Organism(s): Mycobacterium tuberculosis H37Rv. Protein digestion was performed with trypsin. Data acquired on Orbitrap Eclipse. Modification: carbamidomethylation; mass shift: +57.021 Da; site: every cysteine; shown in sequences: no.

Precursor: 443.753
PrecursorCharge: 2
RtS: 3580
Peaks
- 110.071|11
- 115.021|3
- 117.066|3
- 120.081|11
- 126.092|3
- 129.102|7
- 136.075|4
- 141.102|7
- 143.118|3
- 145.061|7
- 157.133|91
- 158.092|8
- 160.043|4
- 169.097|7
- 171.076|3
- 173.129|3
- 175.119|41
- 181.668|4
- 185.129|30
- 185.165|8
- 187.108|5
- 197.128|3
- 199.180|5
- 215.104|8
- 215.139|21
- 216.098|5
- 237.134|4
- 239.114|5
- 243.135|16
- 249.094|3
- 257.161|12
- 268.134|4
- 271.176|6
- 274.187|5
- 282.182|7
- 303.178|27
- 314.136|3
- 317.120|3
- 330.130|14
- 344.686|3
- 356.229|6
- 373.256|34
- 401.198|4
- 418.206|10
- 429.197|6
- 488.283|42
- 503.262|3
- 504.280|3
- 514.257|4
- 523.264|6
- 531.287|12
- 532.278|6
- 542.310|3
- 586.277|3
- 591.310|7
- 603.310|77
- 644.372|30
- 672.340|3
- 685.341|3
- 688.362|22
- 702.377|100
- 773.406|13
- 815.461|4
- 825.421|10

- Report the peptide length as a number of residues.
  A total of 8 residues.

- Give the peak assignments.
  175.119 -> y1 +R, 274.187 -> y2 +V, 373.256 -> y3 +V, 488.283 -> y4 +D, 603.310 -> y5 +D, 702.377 -> y6 +V, 815.461 -> y7 +L, 185.129 -> b2 +AL, 158.092 -> y1-NH3, 257.161 -> y2-NH3, 356.229 -> y3-NH3, 586.277 -> y5-NH3, 157.133 -> a2, 187.108 -> internal VD-CO, 215.104 -> internal VD, 330.130 -> internal VDD, 429.197 -> internal VDDV

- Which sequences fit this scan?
  ALVDDVVR
Confidence in the match: high

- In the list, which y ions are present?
  y1, y2, y3, y4, y5, y6 and y7.

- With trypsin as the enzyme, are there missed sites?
  Missed cleavages: none.

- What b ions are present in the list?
  b2.